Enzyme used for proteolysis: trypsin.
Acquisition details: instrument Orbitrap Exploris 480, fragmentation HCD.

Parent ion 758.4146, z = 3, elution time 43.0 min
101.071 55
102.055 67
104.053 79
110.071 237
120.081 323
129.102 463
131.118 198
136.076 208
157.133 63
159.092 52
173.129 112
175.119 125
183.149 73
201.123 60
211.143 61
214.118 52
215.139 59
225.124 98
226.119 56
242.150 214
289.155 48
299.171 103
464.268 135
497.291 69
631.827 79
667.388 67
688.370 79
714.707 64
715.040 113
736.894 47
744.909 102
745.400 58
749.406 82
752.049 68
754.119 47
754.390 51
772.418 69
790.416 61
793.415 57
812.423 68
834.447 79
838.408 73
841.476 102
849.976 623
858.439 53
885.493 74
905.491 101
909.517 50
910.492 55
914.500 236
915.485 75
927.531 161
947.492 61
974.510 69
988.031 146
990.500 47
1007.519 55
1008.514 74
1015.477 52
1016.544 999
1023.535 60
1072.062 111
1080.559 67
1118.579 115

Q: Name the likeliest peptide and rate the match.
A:
- LQGFEPILLGYDHFLARQR | confident, 99%

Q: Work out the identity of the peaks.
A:
ion	m/z
y1 +R	175.119
y7	927.531
y7^2	464.268
y10^2 +GYD	631.827
y11^2 +L	688.370
y12^2 +L	744.909
y14^2 +PI	849.976
y15^2 +E	914.500
y16^2 +F	988.031
y17^2 +G	1016.544
b2 +LQ	242.150
b3 +G	299.171
y15-H2O^2	905.491
y18-NH3^2	1072.062
b2-NH3	225.124
int PI-CO	183.149
int PI	211.143
imm(Q)	101.071
imm(E)	102.055
imm(H)	110.071
imm(F)	120.081
imm(Y)	136.076

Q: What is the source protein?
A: D-3-phosphoglycerate dehydrogenase (Amuc_0705, B2UQ07), residues 158 to 176.

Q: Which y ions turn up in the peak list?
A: y1, y7, y10, y11, y12, y14, y15, y16 and y17.